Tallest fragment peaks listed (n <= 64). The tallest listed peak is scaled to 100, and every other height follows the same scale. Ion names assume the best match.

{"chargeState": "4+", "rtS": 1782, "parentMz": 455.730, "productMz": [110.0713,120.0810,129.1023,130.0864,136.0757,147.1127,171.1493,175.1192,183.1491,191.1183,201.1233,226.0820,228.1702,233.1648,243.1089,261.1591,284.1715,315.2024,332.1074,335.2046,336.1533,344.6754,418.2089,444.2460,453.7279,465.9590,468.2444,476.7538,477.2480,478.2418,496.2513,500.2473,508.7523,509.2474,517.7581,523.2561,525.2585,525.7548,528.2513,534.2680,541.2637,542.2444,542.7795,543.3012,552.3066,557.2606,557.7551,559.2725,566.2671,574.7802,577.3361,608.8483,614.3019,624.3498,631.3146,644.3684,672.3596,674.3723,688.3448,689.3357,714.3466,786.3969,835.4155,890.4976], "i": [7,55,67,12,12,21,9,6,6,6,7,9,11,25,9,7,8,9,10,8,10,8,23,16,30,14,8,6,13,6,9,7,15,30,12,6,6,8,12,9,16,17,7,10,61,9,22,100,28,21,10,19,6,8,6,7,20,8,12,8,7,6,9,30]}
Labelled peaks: 110.0713 -> imm. H | 120.0810 -> imm. F | 129.1023 -> y1-H2O | 130.0864 -> y1-NH3 | 147.1127 -> y1 | 228.1702 -> b2 | 243.1089 -> int. NQ | 284.1715 -> y2 | 315.2024 -> b3 | 332.1074 -> int. SED | 344.6754 -> y5++ | 418.2089 -> y6++ | 444.2460 -> b4 | 453.7279 -> y7++ | 496.2513 -> y4-CH4SO | 508.7523 -> y8-H2O++ | 509.2474 -> y8-NH3++ | 517.7581 -> y8++ | 541.2637 -> b5-H2O | 542.2444 -> b5-NH3 | 542.7795 -> y9-CH4SO++ | 559.2725 -> b5 | 566.2671 -> y9-NH3++ | 574.7802 -> y9++ | 624.3498 -> y5-CH4SO | 631.3146 -> y10++ | 672.3596 -> b6 | 688.3448 -> y5 | 786.3969 -> b7 | 835.4155 -> y6
Suggested sequence: KVSEDLNQAFKEM(ox)HK
Posterior probability: 99%
Elemental formula: C78H126N22O26S
Calculated mass: 1818.8934 Da
Matched intensity: 60%
Organism: Homo sapiens
Neutral mass: 1818.891 Da
Stretches of unproven order: K1-V2, K11-M13

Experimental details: Material from Homo sapiens was analysed. Fragmentation mode: HCD.